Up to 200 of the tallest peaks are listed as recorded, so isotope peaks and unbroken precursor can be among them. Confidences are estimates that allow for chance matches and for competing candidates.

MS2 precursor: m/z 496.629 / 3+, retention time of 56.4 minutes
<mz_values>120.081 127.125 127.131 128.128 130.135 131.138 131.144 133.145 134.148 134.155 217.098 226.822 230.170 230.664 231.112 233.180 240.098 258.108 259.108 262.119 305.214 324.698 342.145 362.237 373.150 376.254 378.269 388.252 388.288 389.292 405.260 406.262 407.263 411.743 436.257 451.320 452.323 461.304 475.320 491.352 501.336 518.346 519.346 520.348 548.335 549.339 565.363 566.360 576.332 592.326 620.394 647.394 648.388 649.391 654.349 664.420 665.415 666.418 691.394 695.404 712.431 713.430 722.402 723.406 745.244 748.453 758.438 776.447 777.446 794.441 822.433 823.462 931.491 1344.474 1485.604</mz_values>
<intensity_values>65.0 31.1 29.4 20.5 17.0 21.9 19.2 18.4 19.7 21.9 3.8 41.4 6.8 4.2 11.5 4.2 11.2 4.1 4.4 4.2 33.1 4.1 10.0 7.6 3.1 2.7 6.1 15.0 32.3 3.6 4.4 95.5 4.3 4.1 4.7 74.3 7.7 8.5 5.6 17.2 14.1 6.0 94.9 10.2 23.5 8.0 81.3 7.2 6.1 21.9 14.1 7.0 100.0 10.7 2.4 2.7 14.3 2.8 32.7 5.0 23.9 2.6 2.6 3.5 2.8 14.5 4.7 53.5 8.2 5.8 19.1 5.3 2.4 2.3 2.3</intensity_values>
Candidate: [+304.2071]-TIEQFNK[+304.2071] (99%)
Mods: a TMTpro tag on the N-terminus and a TMTpro tag on K7
Chemical formula: C55[13C]14H112N12[15N]4O19
Calculated monoisotopic mass: 1486.8641 Da
Explained intensity: 75%
Bonds covered: 6 of 6
Measured neutral mass: 1486.865 Da
Explained peaks:
451.320 → y1
565.363 → y2
712.431 → y3
406.262 → b1
519.346 → b2
648.388 → b3
776.447 → b4
548.335 → y2-NH3
695.404 → y3-NH3
823.462 → y4-NH3
501.336 → b2-H2O
758.438 → b4-H2O
378.269 → a1
491.352 → a2
620.394 → a3
748.453 → a4
240.098 → int. EQ-H2O
258.108 → int. EQ
262.119 → int. FN
120.081 → imm(F)
305.214 → whole tag
127.125 → tag reporter
127.131 → tag reporter
128.128 → tag reporter
130.135 → tag reporter
131.138 → tag reporter
131.144 → tag reporter
133.145 → tag reporter
134.148 → tag reporter
134.155 → tag reporter
407.263 → b1 13C
452.323 → y1 13C
520.348 → b2 13C
549.339 → y2-NH3 13C
649.391 → b3 13C
713.430 → y3 13C
777.446 → b4 13C

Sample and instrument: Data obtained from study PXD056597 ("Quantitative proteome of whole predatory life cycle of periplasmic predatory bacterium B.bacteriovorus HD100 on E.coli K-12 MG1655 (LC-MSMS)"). Source species: Bdellovibrio bacteriovorus HD100. The sample: strain: HD100 and K-12 MG1655; material: cell pellet; genotype: wild type; medium: Ca/HEPES buffer. Protein cleavage by trypsin. Which instrument? Orbitrap Fusion Lumos.